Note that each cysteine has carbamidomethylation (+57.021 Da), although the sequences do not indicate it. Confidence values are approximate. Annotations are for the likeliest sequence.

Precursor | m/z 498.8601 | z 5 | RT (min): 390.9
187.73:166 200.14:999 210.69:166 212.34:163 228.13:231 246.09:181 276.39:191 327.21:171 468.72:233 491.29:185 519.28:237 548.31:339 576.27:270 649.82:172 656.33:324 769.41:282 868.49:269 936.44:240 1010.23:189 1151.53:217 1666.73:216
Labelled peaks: [(228.13, "b4-NH3++"), (246.09, "MN internal"), (468.72, "b8++"), (491.29, "y8++"), (519.28, "y4"), (548.31, "y9++"), (576.27, "b10++"), (656.33, "y5"), (769.41, "y6"), (868.49, "y7"), (936.44, "b8"), (1151.53, "b10")]
Putative peptide: FPVKDYDASQLMNIVLHKEDK
Confidence: 90%
Mods: none; Chemical formula: C112H176N28O34S; Theoretical neutral mass: 2489.2624 Da; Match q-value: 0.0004; Measured neutral mass: 2489.264 Da; Residues the ladder does not order: F1-A8, S9-Q10, L11-M12, K18-K21

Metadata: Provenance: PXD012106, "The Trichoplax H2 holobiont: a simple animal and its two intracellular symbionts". Taxon: Trichoplax sp. H2. Sample conditions: material: whole animals. Peptides were generated by digestion with trypsin. Peptides were fragmented with HCD and the spectra were recorded on Q Exactive.